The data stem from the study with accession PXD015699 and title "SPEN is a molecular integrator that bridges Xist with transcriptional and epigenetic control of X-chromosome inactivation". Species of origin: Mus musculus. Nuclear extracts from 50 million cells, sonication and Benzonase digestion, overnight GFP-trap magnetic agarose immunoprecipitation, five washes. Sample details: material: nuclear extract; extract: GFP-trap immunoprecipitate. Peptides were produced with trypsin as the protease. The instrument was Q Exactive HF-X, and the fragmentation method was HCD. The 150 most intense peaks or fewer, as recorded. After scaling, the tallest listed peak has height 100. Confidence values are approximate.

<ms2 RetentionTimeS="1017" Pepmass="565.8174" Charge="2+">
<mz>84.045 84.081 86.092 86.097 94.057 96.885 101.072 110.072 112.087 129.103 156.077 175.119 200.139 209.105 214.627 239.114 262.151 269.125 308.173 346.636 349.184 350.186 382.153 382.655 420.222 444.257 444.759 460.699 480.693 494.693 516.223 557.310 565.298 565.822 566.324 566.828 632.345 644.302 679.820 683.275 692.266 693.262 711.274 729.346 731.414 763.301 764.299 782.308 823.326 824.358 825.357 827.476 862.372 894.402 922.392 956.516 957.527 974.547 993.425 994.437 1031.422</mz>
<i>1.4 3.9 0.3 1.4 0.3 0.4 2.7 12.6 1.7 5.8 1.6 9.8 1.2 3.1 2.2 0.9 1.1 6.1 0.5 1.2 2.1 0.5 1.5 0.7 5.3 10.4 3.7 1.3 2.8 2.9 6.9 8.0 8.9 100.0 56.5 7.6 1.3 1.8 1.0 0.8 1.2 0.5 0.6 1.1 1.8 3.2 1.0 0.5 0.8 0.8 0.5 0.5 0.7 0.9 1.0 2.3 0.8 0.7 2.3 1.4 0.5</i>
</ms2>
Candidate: KDRVTVQER 98%
Theoretical neutral mass: 1129.6204 Da | Taxon: Mus musculus
Peak annotations:
mz,ion
84.045,imm(E-H2O)
84.081,imm(K-NH3)
101.072,imm(Q)
112.087,imm(R-NH3)
175.119,y1
444.257,y7²⁺
444.759,y7²⁺ isotope
557.310,precursor-NH3²⁺
565.822,precursor²⁺
566.324,precursor²⁺ isotope
566.828,precursor²⁺ 2nd isotope
632.345,y5
731.414,y6
827.476,b7
956.516,b8
957.527,b8 isotope